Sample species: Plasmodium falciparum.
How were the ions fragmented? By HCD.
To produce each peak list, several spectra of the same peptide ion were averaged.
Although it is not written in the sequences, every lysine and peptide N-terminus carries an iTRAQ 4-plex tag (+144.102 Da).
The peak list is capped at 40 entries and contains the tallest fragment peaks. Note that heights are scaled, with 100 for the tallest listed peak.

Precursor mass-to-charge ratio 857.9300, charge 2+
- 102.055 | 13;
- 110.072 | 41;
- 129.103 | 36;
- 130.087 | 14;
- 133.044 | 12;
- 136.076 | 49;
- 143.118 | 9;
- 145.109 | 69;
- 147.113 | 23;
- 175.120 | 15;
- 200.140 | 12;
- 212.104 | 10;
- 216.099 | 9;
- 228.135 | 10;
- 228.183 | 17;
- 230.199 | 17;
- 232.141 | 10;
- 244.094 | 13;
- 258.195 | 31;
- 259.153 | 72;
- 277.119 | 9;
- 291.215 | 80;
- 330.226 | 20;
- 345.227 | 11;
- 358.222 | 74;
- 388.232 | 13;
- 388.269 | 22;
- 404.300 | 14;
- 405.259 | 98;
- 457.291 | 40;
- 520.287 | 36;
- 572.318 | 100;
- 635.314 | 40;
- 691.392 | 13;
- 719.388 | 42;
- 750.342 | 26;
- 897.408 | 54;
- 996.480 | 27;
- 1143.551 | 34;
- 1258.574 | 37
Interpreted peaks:
572.318,b4
405.259,y2
291.215,y1
358.222,b2
259.153,b1
145.109,whole tag
897.408,y6
719.388,b5
457.291,b3
635.314,y4
1258.574,y9
520.287,y3
1143.551,y8
996.480,y7
750.342,y5
330.226,a2
691.392,a5
388.232,y2-17
Candidates:
  NVVDFVFDDDNK (prob. 99%)
Modifications: only the fixed ones; Chemical formula: C71[13C]6H115N17[15N]2O25; Calculated mass: 1713.8454 Da; Order taken from the database: none